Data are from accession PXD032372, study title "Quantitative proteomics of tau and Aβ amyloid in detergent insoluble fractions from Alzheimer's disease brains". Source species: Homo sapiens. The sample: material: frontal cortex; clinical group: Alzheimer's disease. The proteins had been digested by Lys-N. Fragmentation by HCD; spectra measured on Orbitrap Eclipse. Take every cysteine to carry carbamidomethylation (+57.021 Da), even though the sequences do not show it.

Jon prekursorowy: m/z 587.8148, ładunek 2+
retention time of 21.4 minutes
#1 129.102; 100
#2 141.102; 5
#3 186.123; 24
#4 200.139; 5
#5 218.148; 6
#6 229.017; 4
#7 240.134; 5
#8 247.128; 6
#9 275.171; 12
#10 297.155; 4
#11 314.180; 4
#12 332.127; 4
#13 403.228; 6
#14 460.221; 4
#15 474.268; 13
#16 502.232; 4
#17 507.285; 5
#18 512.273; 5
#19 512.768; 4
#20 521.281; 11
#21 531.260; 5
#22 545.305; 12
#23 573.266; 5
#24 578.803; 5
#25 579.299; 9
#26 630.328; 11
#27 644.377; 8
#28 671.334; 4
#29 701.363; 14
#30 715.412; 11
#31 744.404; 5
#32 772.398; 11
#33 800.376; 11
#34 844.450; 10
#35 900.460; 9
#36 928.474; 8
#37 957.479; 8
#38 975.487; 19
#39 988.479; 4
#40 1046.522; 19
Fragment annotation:
218.148,y2
275.171,y3
403.228,y4
474.268,y5
545.305,y6
644.377,y7
715.412,y8
844.450,y9
975.487,y10
1046.522,y11
200.139,b2
460.221,b4
531.260,b5
630.328,b6
701.363,b7
772.398,b8
900.460,b9
957.479,b10
314.180,y7-NH3(2+)
744.404,a8
578.803,prec-H2O(2+)
579.299,prec-NH3(2+)
186.123,internal-GK
332.127,internal-AME
Leading candidate: KAMEAVAAQGKA, probability 0.99
Modified residues: none
Formula: C49H87N15O16S
Theoretical neutral mass: 1173.6176 Da
Intensity explained: 56%
Bonds covered: 10 of 11